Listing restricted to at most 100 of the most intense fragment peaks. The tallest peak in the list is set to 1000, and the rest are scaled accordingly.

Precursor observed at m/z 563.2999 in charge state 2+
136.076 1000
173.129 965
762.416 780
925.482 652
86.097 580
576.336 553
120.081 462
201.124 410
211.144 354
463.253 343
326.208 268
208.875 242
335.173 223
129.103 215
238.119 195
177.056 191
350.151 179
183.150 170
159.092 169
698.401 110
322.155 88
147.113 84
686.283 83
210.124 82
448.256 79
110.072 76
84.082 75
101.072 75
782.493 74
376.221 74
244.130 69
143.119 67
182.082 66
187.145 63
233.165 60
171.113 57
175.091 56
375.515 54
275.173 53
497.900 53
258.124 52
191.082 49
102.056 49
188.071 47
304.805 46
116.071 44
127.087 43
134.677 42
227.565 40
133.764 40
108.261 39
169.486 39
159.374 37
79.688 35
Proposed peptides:
1. SLYWLSTQK (confidence 0.99)
Mods: none | Theoretical neutral mass: 1124.5866 Da | Precursor mass error: -1.2 ppm | Intensity explained: 63% | Backbone bonds with an ion: 7 of 8 | Measured neutral mass: 1124.585 Da | Residues whose order the peaks leave open: S1-L2
Interpreted peaks: immonium K-NH3 at 84.08, immonium L/I at 86.10, immonium Q at 101.07, y1-H2O at 129.10, immonium Y at 136.08, y1 at 147.11, immonium W at 159.09, a2 at 173.13, b2 at 201.12, y2 at 275.17, internal YW-CO at 322.16, internal YW at 350.15, y3 at 376.22, y4 at 463.25, y5 at 576.34, y6 at 762.42, y7 at 925.48

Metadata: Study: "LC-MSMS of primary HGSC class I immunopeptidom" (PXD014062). The specimen is from Homo sapiens. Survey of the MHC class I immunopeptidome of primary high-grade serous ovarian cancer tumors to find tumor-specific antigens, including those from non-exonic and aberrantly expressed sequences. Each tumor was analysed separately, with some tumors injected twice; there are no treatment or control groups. Note that the peptides were measured with no protease digestion. Instrument of acquisition: Q Exactive HF.